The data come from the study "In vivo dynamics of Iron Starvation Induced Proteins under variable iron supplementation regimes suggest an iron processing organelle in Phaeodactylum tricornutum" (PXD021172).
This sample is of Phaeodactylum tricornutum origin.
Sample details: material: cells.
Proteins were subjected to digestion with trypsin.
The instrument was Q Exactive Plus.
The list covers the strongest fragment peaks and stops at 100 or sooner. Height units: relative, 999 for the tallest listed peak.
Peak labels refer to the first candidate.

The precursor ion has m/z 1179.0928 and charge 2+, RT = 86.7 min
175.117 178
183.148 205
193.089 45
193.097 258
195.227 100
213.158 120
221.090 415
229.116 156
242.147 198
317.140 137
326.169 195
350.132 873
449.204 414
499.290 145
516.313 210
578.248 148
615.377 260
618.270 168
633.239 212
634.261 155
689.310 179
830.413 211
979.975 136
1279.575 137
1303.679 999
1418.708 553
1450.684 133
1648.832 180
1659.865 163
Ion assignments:
* 516.313 = y4
* 615.377 = y5 +V
* 1303.679 = y11
* 1418.708 = y12 +D
* 1648.832 = y14 +MV
* 221.090 = b2 +GY
* 350.132 = b3 +E
* 449.204 = b4 +V
* 499.290 = y4-NH3
* 193.097 = a2
* 213.158 = int(VL)
* 229.116 = int(EV)
* 242.147 = int(QL)
* 326.169 = int(DPI)
* 618.270 = int(PIDEY)
* 689.310 = int(PIDEYA)
Rank 1: GYEVLFMVDPIDEYAVQQLK 0.90
Modifications: none | Molecular formula: C109H165N23O33S | Error: +2.1 ppm | Cleavages seen: 8 of 19 | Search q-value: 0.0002 | Organism: Phaeodactylum tricornutum | Observed mass: 2356.171 Da | Stretches of unproven order: G1-Y2, L5-F6, M7-V8, P10-A15, Q17-K20